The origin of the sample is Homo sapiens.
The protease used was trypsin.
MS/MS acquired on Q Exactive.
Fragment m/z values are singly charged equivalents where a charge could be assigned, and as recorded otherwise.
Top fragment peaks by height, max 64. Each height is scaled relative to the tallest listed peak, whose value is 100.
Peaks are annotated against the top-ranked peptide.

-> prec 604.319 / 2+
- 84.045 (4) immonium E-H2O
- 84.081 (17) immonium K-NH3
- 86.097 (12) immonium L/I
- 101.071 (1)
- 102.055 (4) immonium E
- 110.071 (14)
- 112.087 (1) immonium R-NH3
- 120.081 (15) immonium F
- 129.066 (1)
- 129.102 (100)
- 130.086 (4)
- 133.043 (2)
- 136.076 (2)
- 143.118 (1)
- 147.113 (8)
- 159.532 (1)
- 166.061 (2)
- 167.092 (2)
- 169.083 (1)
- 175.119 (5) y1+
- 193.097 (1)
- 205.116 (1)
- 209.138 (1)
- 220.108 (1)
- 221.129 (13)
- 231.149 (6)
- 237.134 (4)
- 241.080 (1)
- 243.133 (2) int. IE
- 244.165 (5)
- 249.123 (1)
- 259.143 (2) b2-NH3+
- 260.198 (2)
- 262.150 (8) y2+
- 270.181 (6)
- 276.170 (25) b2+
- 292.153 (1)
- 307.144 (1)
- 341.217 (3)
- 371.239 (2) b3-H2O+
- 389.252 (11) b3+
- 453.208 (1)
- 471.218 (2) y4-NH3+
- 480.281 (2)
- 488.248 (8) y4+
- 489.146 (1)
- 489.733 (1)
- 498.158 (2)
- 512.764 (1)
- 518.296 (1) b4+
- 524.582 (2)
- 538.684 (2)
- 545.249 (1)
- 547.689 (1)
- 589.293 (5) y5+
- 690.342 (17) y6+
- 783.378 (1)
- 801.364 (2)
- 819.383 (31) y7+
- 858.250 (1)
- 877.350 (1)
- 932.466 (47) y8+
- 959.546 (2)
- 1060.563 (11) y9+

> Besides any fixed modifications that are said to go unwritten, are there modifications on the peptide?
No, there is none to report.

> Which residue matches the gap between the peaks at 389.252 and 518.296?
The interval measures 129.044 and matches glutamate (E), residue mass 129.043.

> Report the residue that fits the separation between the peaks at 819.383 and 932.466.
The two peaks differ by 113.083; this matches leucine or isoleucine (L/I), residue mass 113.084.

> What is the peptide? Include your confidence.
FKIETTPESR
Confidence in the match: 99%

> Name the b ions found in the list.
b2, b3 and b4.